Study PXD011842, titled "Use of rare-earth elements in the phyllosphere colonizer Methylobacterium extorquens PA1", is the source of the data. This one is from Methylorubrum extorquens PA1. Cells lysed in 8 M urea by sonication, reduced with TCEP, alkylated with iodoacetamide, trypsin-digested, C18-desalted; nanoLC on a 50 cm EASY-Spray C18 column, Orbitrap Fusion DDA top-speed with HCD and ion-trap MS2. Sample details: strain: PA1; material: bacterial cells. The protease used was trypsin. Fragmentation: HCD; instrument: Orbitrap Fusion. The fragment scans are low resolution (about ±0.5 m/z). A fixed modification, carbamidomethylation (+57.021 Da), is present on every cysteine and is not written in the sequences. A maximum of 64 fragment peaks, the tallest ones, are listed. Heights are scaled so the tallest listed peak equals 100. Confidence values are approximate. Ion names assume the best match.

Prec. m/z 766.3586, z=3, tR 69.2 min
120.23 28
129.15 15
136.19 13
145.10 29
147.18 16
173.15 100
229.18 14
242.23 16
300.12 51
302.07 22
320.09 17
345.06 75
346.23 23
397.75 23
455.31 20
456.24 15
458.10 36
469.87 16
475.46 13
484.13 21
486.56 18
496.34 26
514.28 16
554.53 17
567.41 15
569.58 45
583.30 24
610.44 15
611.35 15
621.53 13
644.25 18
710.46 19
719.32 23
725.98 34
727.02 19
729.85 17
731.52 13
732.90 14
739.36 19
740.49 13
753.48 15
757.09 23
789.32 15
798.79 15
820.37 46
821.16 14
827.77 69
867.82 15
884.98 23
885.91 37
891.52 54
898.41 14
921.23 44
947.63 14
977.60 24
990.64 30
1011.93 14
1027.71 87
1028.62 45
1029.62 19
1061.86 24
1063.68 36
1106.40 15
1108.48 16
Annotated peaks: y1 +K (147.18) | y4 +GHN (455.31) | y5 +K (583.30) | y9 (1027.71) | y9 2+ (514.28) | y12 3+ +YMQ (484.13) | y13 2+ +F (798.79) | y14 2+ +G (827.77) | y15 2+ +D (884.98) | b1 +[+43.0058]-E (173.15) | b3 +GD (345.06) | b4 +L (458.10) | b6 +AD (644.25) | y1-H2O (129.15) | a1 (145.10) | Imm-F (120.23) | Imm-Y (136.19) | y9 13C (1028.62)
Putative peptide: [+43.0058]-EGDLADGFYMQPTVFKGHNK
Confidence: very likely
Theoretical neutral mass: 2296.0583 Da
Precursor error: -1.9 ppm
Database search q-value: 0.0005
From protein: Aldehyde dehydrogenase (aldA, A0A1S1P1Q5)
Protein positions: 377-396
Species: Methylorubrum extorquens
Neutral mass: 2296.054 Da